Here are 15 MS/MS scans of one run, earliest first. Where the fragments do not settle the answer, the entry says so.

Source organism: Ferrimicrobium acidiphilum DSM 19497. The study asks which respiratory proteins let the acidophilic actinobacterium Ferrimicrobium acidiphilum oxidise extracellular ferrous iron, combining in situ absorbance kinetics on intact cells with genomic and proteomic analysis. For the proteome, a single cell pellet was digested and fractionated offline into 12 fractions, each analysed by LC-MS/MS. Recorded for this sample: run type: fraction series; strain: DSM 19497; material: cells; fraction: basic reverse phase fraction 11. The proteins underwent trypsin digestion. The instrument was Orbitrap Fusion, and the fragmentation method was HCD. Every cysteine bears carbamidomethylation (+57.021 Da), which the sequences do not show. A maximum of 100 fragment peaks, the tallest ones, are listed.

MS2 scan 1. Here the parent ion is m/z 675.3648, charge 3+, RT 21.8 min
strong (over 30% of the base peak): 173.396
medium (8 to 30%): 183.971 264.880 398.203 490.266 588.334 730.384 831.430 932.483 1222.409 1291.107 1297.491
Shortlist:
1) HLAAHHQLALTTGAVAGEAR	0.90
Theoretical neutral mass: 2023.0712 Da; Organism: Ferrimicrobium acidiphilum
Marked peaks:
  398.203 b7++
  490.266 b9++
  588.334 b11-H2O++
  730.384 y8+
  831.430 y9+
  932.483 y10+

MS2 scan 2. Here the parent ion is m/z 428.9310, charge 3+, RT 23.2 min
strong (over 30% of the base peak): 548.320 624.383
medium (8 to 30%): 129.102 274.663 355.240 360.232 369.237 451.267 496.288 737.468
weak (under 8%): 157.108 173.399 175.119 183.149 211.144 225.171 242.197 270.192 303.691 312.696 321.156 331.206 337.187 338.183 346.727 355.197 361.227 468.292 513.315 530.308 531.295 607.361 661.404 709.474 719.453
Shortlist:
1) RIPEKIPLYR	0.99
Theoretical neutral mass: 1283.7714 Da; Organism: Ferrimicrobium acidiphilum
Marked peaks:
  157.108 y1-H2O+
  175.119 y1+
  183.149 int(IP-CO)
  211.144 int(IP)
  242.197 a2+
  270.192 b2+
  274.663 y4++
  303.691 b5-H2O++
  312.696 b5++
  321.156 y2-NH3+
  331.206 y5++
  337.187 int(PEK-H2O)
  338.183 y2+
  355.197 int(PEK)
  360.232 b6-H2O++
  369.237 b6++
  451.267 y3+
  468.292 a4+
  496.288 b4+
  530.308 y4-H2O+
  531.295 y4-NH3+
  548.320 y4+
  607.361 b5-NH3+
  624.383 b5+
  661.404 y5+
  709.474 a6+
  719.453 b6-H2O+
  737.468 b6+

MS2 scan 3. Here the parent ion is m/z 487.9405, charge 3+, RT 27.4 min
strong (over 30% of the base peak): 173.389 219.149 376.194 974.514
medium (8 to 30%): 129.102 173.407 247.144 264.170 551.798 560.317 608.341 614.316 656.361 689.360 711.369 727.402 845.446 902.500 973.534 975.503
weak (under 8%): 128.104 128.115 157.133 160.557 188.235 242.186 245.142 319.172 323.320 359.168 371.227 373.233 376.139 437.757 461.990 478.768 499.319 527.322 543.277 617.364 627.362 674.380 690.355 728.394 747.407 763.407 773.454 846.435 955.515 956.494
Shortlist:
1) FVIKEGVEAIGGSR	0.99
Theoretical neutral mass: 1460.7987 Da; Organism: Ferrimicrobium acidiphilum
Marked peaks:
  219.149 a2+
  242.186 int(IK)
  245.142 y5++
  247.144 b2+
  319.172 y3+
  359.168 y4-NH3+
  371.227 int(IKE)
  376.194 y4+
  543.277 y11-NH3++
  551.798 y11++
  560.317 y6+
  608.341 y12++
  617.364 b5+
  674.380 b6+
  689.360 y7+
  773.454 b7+
  845.446 y9+
  902.500 b8+
  955.515 b9-H2O+
  973.534 b9+

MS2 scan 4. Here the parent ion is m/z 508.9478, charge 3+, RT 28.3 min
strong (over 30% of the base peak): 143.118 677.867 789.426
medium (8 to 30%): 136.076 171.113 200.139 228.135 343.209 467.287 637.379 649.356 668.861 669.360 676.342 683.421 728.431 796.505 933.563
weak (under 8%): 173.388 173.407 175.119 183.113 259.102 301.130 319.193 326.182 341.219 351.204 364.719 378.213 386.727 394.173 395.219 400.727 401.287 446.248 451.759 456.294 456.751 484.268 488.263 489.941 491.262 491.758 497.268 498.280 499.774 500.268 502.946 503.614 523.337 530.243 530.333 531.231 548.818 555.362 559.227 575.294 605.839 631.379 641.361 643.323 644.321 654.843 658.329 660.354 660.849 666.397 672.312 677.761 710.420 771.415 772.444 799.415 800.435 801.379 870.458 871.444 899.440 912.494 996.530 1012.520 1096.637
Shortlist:
1) GLGSNYHIQVLPAR	0.99
Theoretical neutral mass: 1523.8209 Da; Organism: Ferrimicrobium acidiphilum
Marked peaks:
  136.076 Imm-Y
  143.118 a2+
  171.113 b2+
  175.119 y1+
  200.139 a3+
  228.135 b3+
  259.102 int(GSN)
  301.130 int(YH)
  326.182 y3-NH3+
  343.209 y3+
  456.294 y4+
  467.287 y8++
  489.941 y13+++
  502.946 precursor-H2O+++
  548.818 y9++
  555.362 y5+
  605.839 y10++
  649.356 y11++
  666.397 y6-NH3+
  668.861 y12-H2O++
  669.360 y12-H2O++ M+1
  677.867 y12++
  683.421 y6+
  796.505 y7+
  933.563 y8+
  1096.637 y9+
Likely co-fragmented peptide: NLLTSHGFK, charge 2, m/z 508.78; its peaks: b3+ 341.219, y3+ 351.204, y4+ 488.263, y5+ 575.294, y6+ 676.342, y7+ 789.426

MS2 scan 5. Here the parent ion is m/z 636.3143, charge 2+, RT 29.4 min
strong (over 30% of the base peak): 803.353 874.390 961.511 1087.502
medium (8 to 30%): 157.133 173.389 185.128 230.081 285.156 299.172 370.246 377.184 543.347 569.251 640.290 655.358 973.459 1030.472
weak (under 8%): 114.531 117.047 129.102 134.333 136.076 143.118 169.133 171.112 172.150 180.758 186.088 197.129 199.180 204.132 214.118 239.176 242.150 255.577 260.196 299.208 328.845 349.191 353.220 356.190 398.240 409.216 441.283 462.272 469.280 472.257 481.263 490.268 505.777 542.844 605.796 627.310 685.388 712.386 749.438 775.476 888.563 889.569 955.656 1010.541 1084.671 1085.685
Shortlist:
1) ALGGVAYACSFR	0.99
Theoretical neutral mass: 1270.6128 Da; Organism: Ferrimicrobium acidiphilum
Marked peaks:
  136.076 Imm-Y
  143.118 int(LG-CO)
  157.133 a2+
  171.112 int(LG)
  185.128 b2+
  214.118 int(GGV)
  242.150 b3+
  285.156 int(GGVA)
  299.172 b4+
  370.246 a5+
  398.240 b5+
  409.216 y3+
  441.283 a6+
  469.280 b6+
  569.251 y4+
  627.310 precursor-H2O++
  640.290 y5+
  803.353 y6+
  874.390 y7+
  973.459 y8+
  1030.472 y9+
  1087.502 y10+

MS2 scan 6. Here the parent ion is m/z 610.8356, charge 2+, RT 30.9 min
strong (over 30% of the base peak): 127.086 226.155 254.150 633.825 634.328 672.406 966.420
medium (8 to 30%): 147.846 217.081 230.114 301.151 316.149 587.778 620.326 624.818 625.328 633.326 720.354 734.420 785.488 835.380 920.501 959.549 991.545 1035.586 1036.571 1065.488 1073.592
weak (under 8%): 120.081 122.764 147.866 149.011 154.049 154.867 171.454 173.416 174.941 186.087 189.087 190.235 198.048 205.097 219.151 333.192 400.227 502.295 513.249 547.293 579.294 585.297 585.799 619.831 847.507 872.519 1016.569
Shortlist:
1) FGGSSIGIEVVR	0.90
Theoretical neutral mass: 1219.6561 Da; Organism: Ferrimicrobium acidiphilum
Marked peaks:
  120.081 Imm-F
  205.097 b2+
  502.295 y4+
  672.406 y6+
  785.488 y7+
  872.519 y8+
  959.549 y9+
  1016.569 y10+
  1073.592 y11+

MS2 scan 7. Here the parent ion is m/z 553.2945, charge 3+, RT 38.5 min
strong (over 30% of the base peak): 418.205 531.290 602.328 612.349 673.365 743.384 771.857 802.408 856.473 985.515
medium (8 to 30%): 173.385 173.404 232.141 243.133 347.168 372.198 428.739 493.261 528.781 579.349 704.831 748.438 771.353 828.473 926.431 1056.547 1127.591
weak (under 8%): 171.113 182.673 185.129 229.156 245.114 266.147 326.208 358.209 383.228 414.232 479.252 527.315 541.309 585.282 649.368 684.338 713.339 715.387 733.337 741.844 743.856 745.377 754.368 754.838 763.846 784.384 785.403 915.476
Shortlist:
1) DRIGVAMLEAAIADGR	0.99
Theoretical neutral mass: 1656.8617 Da; Organism: Ferrimicrobium acidiphilum
Marked peaks:
  171.113 int(IG)
  185.129 int(AI)
  232.141 y2+
  243.133 int(LE)
  266.147 y5++
  347.168 y3+
  372.198 b7++
  418.205 y4+
  428.739 b8++
  493.261 b9++
  528.781 b10++
  531.290 y5+
  541.309 b5+
  602.328 y6+
  612.349 b6+
  673.365 y7+
  743.384 b7+
  802.408 y8+
  828.473 a8+
  856.473 b8+
  985.515 b9+
  1056.547 b10+
  1127.591 b11+

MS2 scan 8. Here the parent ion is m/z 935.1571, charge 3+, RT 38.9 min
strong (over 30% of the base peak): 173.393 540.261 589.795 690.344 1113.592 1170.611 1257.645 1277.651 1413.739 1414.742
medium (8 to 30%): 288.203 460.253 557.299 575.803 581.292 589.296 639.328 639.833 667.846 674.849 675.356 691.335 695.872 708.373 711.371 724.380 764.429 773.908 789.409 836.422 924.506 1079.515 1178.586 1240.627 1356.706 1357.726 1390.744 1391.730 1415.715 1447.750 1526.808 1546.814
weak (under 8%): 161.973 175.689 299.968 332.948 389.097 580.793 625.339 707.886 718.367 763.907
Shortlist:
1) GDLHTALQGADVVIGVSGPNLVTEGDLR	0.99
Theoretical neutral mass: 2802.4512 Da; Organism: Ferrimicrobium acidiphilum
Marked peaks:
  288.203 y2+
  460.253 y4+
  540.261 b11++
  557.299 y10++
  580.793 b12-H2O++
  581.292 b12-H2O++ M+1
  589.296 y5+
  589.795 b12++
  639.328 b13++
  639.833 b13++ M+1
  690.344 y6+
  695.872 b14++
  708.373 b7+
  724.380 b15++
  763.907 y15++
  773.908 b16++
  789.409 y7+
  836.422 b8+
  1079.515 b11+
  1113.592 y10+
  1170.611 y11+
  1178.586 b12+
  1240.627 y12-NH3+
  1257.645 y12+
  1277.651 b13+
  1356.706 y13+
  1390.744 b14+
  1413.739 y14+
  1414.742 y14+ M+1
  1447.750 b15+
  1526.808 y15+
  1546.814 b16+

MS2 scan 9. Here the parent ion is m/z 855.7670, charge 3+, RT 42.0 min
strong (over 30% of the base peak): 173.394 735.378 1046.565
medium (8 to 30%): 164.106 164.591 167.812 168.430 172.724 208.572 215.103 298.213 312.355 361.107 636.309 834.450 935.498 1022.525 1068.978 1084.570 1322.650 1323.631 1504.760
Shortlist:
1) ALLLTGEEM[Oxidation]GLVDANSTVVQDAFR	0.90
Theoretical neutral mass: 2564.2792 Da; Organism: Ferrimicrobium acidiphilum
Marked peaks:
  215.103 int(VD)
  298.213 b3+
  636.309 y5+
  735.378 y6+
  834.450 y7+
  935.498 y8+
  1022.525 y9+
  1322.650 y12+

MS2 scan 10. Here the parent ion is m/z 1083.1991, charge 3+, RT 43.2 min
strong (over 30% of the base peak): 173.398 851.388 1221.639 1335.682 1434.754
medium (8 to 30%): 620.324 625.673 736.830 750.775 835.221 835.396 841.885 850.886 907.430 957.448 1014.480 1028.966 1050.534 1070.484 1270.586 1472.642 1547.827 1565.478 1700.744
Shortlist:
1) GPASVHAGDFMLSSDVEIVNPDLYLATVSDK	0.90
Theoretical neutral mass: 3246.5755 Da; Organism: Ferrimicrobium acidiphilum
Marked peaks:
  620.324 b7+
  736.830 b15++
  841.885 b17-H2O++
  850.886 b17++
  851.388 b17++ M+1
  907.430 b18++
  1070.484 b11+
  1221.639 y11+
  1270.586 b13+
  1335.682 y12+
  1434.754 y13+
  1472.642 b15+
  1547.827 y14+
  1700.744 b17+

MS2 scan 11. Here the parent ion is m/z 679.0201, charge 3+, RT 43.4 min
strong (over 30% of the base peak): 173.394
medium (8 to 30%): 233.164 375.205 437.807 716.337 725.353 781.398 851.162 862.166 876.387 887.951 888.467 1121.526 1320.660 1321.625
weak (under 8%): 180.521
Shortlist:
1) FLNVIQTVLMNTHSDFR	0.90
Theoretical neutral mass: 2034.0357 Da; Organism: Ferrimicrobium acidiphilum
Marked peaks:
  233.164 a2+
  375.205 b3+
  716.337 y12-NH3++
  781.398 y13++
  876.387 y7+
  887.951 y15++
  1320.660 y11+

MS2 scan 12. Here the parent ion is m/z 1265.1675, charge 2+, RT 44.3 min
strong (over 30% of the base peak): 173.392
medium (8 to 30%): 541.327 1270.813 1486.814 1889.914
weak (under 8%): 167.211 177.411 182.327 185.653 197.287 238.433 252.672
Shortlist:
1) TALALAVNCEPENLEFIELGVVK	0.60
Marked peaks:
  541.327 b6+
  1486.814 y13+
  1889.914 y16+

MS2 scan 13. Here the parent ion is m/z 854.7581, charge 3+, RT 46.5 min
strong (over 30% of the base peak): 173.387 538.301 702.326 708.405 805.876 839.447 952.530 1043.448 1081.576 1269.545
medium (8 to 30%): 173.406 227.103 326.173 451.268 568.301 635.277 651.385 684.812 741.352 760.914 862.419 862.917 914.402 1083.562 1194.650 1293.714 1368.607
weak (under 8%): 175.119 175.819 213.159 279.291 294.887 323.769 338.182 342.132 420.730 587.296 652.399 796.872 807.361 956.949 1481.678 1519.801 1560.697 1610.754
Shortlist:
1) RIDAMDPDEPEVLELMGLSLYR	0.99
Theoretical neutral mass: 2561.2506 Da; Organism: Ferrimicrobium acidiphilum
Marked peaks:
  175.119 y1+
  213.159 int(VL)
  227.103 int(EP)
  326.173 int(PEV)
  338.182 y2+
  342.132 int(PDE)
  451.268 y3+
  538.301 y4+
  568.301 int(PEVLE)
  587.296 b5+
  635.277 b11++
  651.385 y5+
  684.812 b12++
  702.326 b6+
  708.405 y6+
  741.352 b13++
  796.872 b14-H2O++
  805.876 b14++
  839.447 y7+
  862.419 b15++
  862.917 b15++ M+1
  914.402 b8+
  952.530 y8+
  1043.448 b9+
  1081.576 y9+
  1194.650 y10+
  1269.545 b11+
  1293.714 y11+
  1368.607 b12+
  1481.678 b13+
  1519.801 y13+
  1610.754 b14+

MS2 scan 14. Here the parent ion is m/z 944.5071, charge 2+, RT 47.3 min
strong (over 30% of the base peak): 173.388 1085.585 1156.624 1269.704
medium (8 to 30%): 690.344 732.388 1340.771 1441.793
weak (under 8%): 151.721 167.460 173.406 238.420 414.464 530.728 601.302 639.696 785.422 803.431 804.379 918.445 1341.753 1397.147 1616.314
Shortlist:
1) GFLETALAPDEILTEIR	0.90
Theoretical neutral mass: 1886.9989 Da; Organism: Ferrimicrobium acidiphilum
Marked peaks:
  601.302 b6-H2O+
  732.388 b7+
  785.422 b8-H2O+
  803.431 b8+
  1085.585 y9+
  1156.624 y10+
  1269.704 y11+
  1441.793 y13+

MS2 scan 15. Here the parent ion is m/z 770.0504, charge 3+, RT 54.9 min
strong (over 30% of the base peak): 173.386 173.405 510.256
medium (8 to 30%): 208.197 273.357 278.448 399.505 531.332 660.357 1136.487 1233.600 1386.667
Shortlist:
1) [Gln->pyro-Glu]-QLLGDYVFGVDEDTLESVVAR	0.60
Marked peaks:
  510.256 b5+
  531.332 y5+
  660.357 y6+
  1233.600 y11+